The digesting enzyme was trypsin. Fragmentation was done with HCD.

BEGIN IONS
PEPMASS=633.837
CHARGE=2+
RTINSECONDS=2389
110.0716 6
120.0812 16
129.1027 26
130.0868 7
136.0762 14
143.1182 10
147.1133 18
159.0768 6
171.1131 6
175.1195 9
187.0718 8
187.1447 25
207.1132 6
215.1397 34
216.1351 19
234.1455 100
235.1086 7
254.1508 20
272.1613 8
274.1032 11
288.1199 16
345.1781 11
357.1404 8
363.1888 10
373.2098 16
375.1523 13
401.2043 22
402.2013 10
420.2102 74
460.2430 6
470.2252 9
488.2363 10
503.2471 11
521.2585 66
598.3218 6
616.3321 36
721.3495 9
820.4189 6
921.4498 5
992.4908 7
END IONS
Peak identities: 175.1195 -> y1 | 721.3495 -> y7 | 820.4189 -> y8 | 235.1086 -> b2 | 402.2013 -> y8-NH3 2+ | 207.1132 -> a2 | 120.0812 -> imm F
Candidates:
- SFVLVAETSTGR 0.85
- ATRNFMLTQGK 0.05
Different peptides fit this precursor.
Explained intensity: 9%
Cleavages seen: 4 of 11
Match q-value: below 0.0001
Observed mass: 1265.659 Da
Order not fixed by the main ion series: S1-F2, V3-L4, A6-G11